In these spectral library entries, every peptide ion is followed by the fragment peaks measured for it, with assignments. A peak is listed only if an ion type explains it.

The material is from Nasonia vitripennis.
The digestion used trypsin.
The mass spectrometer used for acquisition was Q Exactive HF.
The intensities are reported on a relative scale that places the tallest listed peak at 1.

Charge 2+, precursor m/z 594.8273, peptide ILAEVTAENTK
- 84.045 | 0.117 Imm-E-H2O
- 84.081 | 0.241 Imm-K-NH3
- 86.097 | 1.000 Imm-L/I
- 87.055 | 0.041 Imm-N
- 102.055 | 0.080 Imm-E
- 129.102 | 0.471 y1-H2O+
- 130.086 | 0.119 y1-NH3+
- 147.112 | 0.252 y1+
- 199.180 | 0.595 a2+
- 227.175 | 0.339 b2+
- 298.212 | 0.045 b3+
- 362.204 | 0.040 y3+
- 562.278 | 0.089 y5+
- 663.328 | 0.226 y6+
- 762.400 | 0.139 y7+
- 891.434 | 0.110 y8+
- 962.478 | 0.532 y9+
- 1075.560 | 0.039 y10+
Certainty: 99%

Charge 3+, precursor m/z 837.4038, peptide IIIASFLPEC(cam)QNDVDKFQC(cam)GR
- 175.120 | 0.098 y1+
- 199.181 | 0.481 a2+
- 227.175 | 0.452 b2+
- 340.259 | 0.098 b3+
- 358.135 | 0.181 internal-QND
- 667.302 | 0.091 y5+
- 763.827 | 0.103 y12++
- 795.389 | 0.160 y6+
- 868.351 | 0.108 y14-NH3++
- 876.875 | 1.000 y14++
- 910.422 | 0.082 y7+
- 1006.940 | 0.122 y16++
- 1009.493 | 0.095 y8+
- 1050.470 | 0.196 y17++
- 1085.990 | 0.189 y18++
- 1142.536 | 0.173 y19++
- 1752.737 | 0.231 y14+
Certainty: 90%

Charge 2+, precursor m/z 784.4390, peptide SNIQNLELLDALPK
- 129.102 | 0.176 y1-H2O+
- 130.086 | 0.043 y1-NH3+
- 147.112 | 0.104 y1+
- 157.133 | 0.159 internal-AL-CO
- 174.087 | 0.046 a2+
- 185.055 | 0.074 b2-NH3+
- 185.128 | 0.194 internal-AL
- 200.139 | 0.046 internal-NI-CO
- 202.082 | 1.000 b2+
- 226.154 | 0.083 y2-H2O+
- 228.133 | 0.056 internal-NI
- 229.118 | 0.050 internal-LD
- 242.149 | 0.143 internal-IQ
- 243.107 | 0.068 internal-QN
- 244.165 | 0.568 y2+
- 287.169 | 0.059 a3+
- 298.138 | 0.044 b3-NH3+
- 315.165 | 0.219 b3+
- 356.190 | 0.081 internal-NIQ
- 357.250 | 0.091 y3+
- 413.237 | 0.046 internal-LLDA
- 428.286 | 0.134 y4+
- 540.237 | 0.091 b5-NH3+
- 543.312 | 0.151 y5+
- 557.268 | 0.062 b5+
- 618.352 | 0.059 y11-H2O++
- 653.320 | 0.079 b6-NH3+
- 656.401 | 0.116 y6+
- 670.350 | 0.057 b6+
- 898.521 | 0.342 y8+
- 1011.603 | 0.212 y9+
- 1108.621 | 0.053 y10-NH3+
- 1125.650 | 0.313 y10+
- 1236.674 | 0.097 y11-NH3+
- 1253.712 | 0.163 y11+
Certainty: 99%

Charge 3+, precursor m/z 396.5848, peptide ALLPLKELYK
- 84.045 | 0.023 Imm-E-H2O
- 84.081 | 0.181 Imm-K-NH3
- 86.097 | 1.000 Imm-L/I
- 101.107 | 0.016 Imm-K
- 102.055 | 0.018 Imm-E
- 129.102 | 0.271 y1-H2O+
- 130.086 | 0.105 y1-NH3+
- 136.075 | 0.171 Imm-Y
- 147.113 | 0.181 y1+
- 157.133 | 0.510 a2+
- 183.149 | 0.161 internal-LP-CO
- 185.128 | 0.199 b2+
- 199.180 | 0.114 internal-LL-CO
- 211.143 | 0.096 internal-LP
- 227.175 | 0.024 internal-LL
- 310.174 | 0.056 y2+
- 339.239 | 0.016 internal-PLK
- 423.258 | 0.024 y3+
- 436.766 | 0.016 y7-H2O++
- 445.770 | 0.517 y7++
- 502.312 | 0.109 y8++
- 534.284 | 0.022 y4-H2O+
- 552.300 | 0.053 y4+
- 581.359 | 0.021 internal-PLKEL
- 680.396 | 0.134 y5+
- 744.424 | 0.040 internal-PLKELY
- 793.476 | 0.114 y6+
- 890.526 | 0.127 y7+
Certainty: 99%

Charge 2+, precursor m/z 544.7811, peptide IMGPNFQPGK
- 84.081 | 0.111 Imm-K-NH3
- 86.097 | 1.000 Imm-L/I
- 101.071 | 0.069 Imm-Q
- 104.053 | 0.095 Imm-M
- 120.081 | 0.053 Imm-F
- 127.087 | 0.055 internal-GP-CO
- 129.102 | 0.369 y1-H2O+
- 130.086 | 0.053 y1-NH3+
- 147.112 | 0.126 y1+
- 155.081 | 0.062 internal-GP
- 204.134 | 0.054 y2+
- 217.136 | 0.738 a2+
- 226.118 | 0.046 internal-QP
- 245.131 | 0.164 b2+
- 301.186 | 0.438 y3+
- 394.206 | 0.114 y7++
- 412.219 | 0.059 y4-NH3+
- 422.718 | 0.087 y8++
- 487.227 | 0.051 internal-PNFQ
- 576.310 | 0.071 y5+
- 690.353 | 0.063 y6+
- 787.400 | 0.099 y7+
- 844.428 | 0.521 y8+
- 975.468 | 0.103 y9+
Certainty: 99%